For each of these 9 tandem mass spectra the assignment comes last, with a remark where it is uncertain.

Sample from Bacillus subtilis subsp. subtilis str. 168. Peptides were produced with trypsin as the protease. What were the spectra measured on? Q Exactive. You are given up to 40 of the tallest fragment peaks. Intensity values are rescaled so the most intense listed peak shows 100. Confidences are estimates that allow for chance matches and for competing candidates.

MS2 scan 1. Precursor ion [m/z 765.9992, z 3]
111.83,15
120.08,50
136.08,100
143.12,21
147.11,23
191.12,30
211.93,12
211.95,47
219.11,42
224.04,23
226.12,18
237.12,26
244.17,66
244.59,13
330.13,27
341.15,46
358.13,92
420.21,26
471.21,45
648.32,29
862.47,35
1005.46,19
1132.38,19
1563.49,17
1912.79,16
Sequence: FALM[Oxidation]NMDGMTYDELDLSGEK (unlikely, 35%); else FALMNMDGM[Oxidation]TYDELDLSGEK (unlikely, 30%); else FALMNM[Oxidation]DGMTYDELDLSGEK (unlikely, 25%)
Localization is not certain.
Observed mass: 2294.976 Da
Annotation for the first candidate:
| m/z | ion |
|---|---|
| 120.08 | F immonium |
| 136.08 | Y immonium |
| 147.11 | y1 |
| 191.12 | a2 |
| 219.11 | b2 |
| 420.21 | y4 |
| 648.32 | y6 |
| 1005.46 | y9 |

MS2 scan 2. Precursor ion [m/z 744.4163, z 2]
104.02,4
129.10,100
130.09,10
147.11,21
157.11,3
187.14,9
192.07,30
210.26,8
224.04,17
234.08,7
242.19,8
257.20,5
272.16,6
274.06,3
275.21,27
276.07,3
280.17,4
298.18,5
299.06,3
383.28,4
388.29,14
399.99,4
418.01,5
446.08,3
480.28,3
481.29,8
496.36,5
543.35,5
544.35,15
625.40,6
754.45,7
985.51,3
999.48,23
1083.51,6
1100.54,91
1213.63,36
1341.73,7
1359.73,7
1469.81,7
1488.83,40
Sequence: RLLIEEGC[+71.0371]DIKK (probable, 90%)
Observed mass: 1486.818 Da
Annotation:
| m/z | ion |
|---|---|
| 129.10 | y1-H2O |
| 130.09 | y1-NH3 |
| 147.11 | y1 |
| 242.19 | int(IK) |
| 257.20 | y2-H2O |
| 275.21 | y2 |
| 383.28 | b3 |
| 388.29 | y3 |
| 496.36 | b4 |
| 625.40 | b5 |
| 754.45 | b6 |
| 985.51 | b8 |
| 1083.51 | b9-NH3 |
| 1100.54 | b9 |
| 1213.63 | b10 |
| 1341.73 | b11 |

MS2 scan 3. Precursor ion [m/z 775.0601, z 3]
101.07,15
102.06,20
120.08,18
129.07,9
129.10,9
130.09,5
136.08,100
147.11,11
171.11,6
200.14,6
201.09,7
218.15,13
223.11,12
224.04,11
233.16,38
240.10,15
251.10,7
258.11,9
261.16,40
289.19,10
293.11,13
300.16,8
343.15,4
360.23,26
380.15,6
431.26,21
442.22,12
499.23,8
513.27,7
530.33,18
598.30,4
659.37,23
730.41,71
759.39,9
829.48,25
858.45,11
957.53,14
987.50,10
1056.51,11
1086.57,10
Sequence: FIVGPC[+71.0371]AVESYEQVAEVAAAAK (probable, 90%)
Observed mass: 2322.158 Da
Annotation:
| m/z | ion |
|---|---|
| 101.07 | Q immonium |
| 102.06 | E immonium |
| 120.08 | F immonium |
| 129.10 | y1-H2O |
| 130.09 | y1-NH3 |
| 136.08 | Y immonium |
| 147.11 | y1 |
| 171.11 | int(AV) |
| 200.14 | y2-H2O |
| 201.09 | int(AE) |
| 218.15 | y2 |
| 223.11 | int(SY-CO) |
| 233.16 | a2 |
| 240.10 | int(EQ-H2O) |
| 251.10 | int(SY) |
| 258.11 | int(EQ) |
| 261.16 | b2 |
| 289.19 | y3 |
| 293.11 | int(YE) |
| 300.16 | int(AVE) |
| 343.15 | int(PC[+71.0371]A) |
| 360.23 | b3 |
| 380.15 | int(ESY) |
| 431.26 | y5 |
| 530.33 | y6 |
| 659.37 | y7 |
| 730.41 | y8 |
| 759.39 | b7 |
| 829.48 | y9 |
| 858.45 | b8 |
| 957.53 | y10 |
| 987.50 | b9 |
| 1056.51 | b10-H2O |
| 1086.57 | y11 |

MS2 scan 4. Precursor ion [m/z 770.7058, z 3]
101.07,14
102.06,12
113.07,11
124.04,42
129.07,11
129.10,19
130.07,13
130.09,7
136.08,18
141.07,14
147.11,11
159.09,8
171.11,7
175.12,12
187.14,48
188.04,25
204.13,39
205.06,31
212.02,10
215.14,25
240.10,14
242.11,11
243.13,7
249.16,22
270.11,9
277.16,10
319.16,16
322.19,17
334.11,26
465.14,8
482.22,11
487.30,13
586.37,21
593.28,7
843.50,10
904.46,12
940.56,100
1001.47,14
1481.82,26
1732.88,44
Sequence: GM[Oxidation]EMLPSLRPTEVEIEYDGK (probable, 90%)
Precursor error: +1.6 ppm | Observed mass: 2309.096 Da | Residues the ladder does not order: G1-M2, P6-E16
Annotation:
| m/z | ion |
|---|---|
| 102.06 | E immonium |
| 129.10 | y1-H2O |
| 130.09 | y1-NH3 |
| 136.08 | Y immonium |
| 141.07 | b2-CH4SO |
| 147.11 | y1 |
| 204.13 | y2 |
| 205.06 | b2 |
| 270.11 | b3-CH4SO |
| 319.16 | y3 |
| 334.11 | b3 |
| 465.14 | b4 |
| 482.22 | y4 |
| 1732.88 | y15 |

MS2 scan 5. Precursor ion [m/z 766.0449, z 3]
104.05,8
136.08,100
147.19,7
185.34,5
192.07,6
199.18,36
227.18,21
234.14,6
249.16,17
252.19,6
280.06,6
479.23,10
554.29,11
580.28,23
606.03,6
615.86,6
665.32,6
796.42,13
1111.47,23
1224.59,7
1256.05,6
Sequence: LIEPTAGNIYIDGDMITNMSK (probable, 90%)
Precursor error: +0.1 ppm | Observed mass: 2295.113 Da | Residues the ladder does not order: E3-N8, I9-I11, D12-I16, N18-M19, S20-K21
Annotation:
| m/z | ion |
|---|---|
| 104.05 | M immonium |
| 136.08 | Y immonium |
| 199.18 | a2 |
| 227.18 | b2 |
| 234.14 | y2 |
| 479.23 | y4 |
| 554.29 | int(PTAGNI) |
| 580.28 | y5 |
| 796.42 | b8 |
| 1111.47 | y10 |

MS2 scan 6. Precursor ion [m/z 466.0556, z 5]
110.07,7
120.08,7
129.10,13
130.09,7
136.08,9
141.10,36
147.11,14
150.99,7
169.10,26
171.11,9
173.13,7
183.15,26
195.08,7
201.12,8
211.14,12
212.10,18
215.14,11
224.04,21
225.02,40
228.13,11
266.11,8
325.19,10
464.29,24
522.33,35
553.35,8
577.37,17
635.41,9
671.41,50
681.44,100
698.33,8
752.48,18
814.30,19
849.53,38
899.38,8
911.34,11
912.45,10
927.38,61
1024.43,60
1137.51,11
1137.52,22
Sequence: YC[+71.0371]HSHDIPIILNPAPARPLK (probable, 90%)
Observed mass: 2325.242 Da
Annotation:
| m/z | ion |
|---|---|
| 110.07 | H immonium |
| 129.10 | y1-H2O |
| 130.09 | y1-NH3 |
| 136.08 | Y immonium |
| 141.10 | int(PA-CO) |
| 147.11 | y1 |
| 169.10 | int(PA) |
| 183.15 | int(IP-CO) |
| 211.14 | int(IP) |
| 212.10 | int(NP) |
| 228.13 | int(LN) |
| 681.44 | y6 |
| 752.48 | y7 |
| 814.30 | b6 |
| 849.53 | y8 |
| 899.38 | a7 |
| 927.38 | b7 |
| 1024.43 | b8 |
| 1137.52 | b9 |

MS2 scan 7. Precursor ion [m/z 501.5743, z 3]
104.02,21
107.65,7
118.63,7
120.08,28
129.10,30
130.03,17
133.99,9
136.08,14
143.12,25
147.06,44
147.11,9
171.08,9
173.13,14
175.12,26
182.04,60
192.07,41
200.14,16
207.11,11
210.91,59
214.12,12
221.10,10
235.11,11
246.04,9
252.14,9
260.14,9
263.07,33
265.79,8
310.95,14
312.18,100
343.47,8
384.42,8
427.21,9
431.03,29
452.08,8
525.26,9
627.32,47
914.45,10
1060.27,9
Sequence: DM[+15.9949]VNLC[+71.0371]LSLDHR (probable, 90%)
Observed mass: 1501.701 Da
Annotation:
| m/z | ion |
|---|---|
| 175.12 | y1 |
| 263.07 | b2 |
| 312.18 | y2 |
| 427.21 | y3 |
| 525.26 | b5-CH4SO |
| 627.32 | y5 |
| 914.45 | y7 |

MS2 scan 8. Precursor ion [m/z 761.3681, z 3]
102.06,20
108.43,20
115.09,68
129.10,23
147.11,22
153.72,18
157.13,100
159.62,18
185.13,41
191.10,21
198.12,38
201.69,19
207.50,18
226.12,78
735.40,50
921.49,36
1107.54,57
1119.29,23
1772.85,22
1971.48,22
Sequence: AIEQM[Oxidation]TM[Oxidation]PQLGESVTEGTISK (probable, 90%)
Precursor error: +0.3 ppm | Observed mass: 2281.082 Da | Residues the ladder does not order: A1-I2, E3-L10, G11-E12, S13-V14, T15-S20
Annotation:
| m/z | ion |
|---|---|
| 102.06 | E immonium |
| 129.10 | y1-H2O |
| 147.11 | y1 |
| 157.13 | a2 |
| 185.13 | b2 |
| 198.12 | int(PQ-CO) |
| 226.12 | int(PQ) |
| 735.40 | y7 |
| 921.49 | y9 |
| 1107.54 | y11 |

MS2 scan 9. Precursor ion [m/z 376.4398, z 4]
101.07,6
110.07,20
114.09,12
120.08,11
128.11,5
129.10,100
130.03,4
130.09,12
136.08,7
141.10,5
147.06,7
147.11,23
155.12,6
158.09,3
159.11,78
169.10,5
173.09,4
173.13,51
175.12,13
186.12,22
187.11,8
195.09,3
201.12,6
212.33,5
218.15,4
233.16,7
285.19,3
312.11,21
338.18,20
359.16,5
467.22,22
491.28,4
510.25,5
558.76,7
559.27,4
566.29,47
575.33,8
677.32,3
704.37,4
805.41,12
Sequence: SVTVC[+71.0371]HTESGQRK (probable, 90%)
Observed mass: 1501.730 Da
Annotation:
| m/z | ion |
|---|---|
| 101.07 | Q immonium |
| 110.07 | H immonium |
| 129.10 | y1-H2O |
| 130.09 | y1-NH3 |
| 147.11 | y1 |
| 159.11 | a2 |
| 169.10 | b2-H2O |
| 187.11 | b2 |
| 558.76 | y9++ |
| 575.33 | y5 |
| 704.37 | y6 |
| 805.41 | y7 |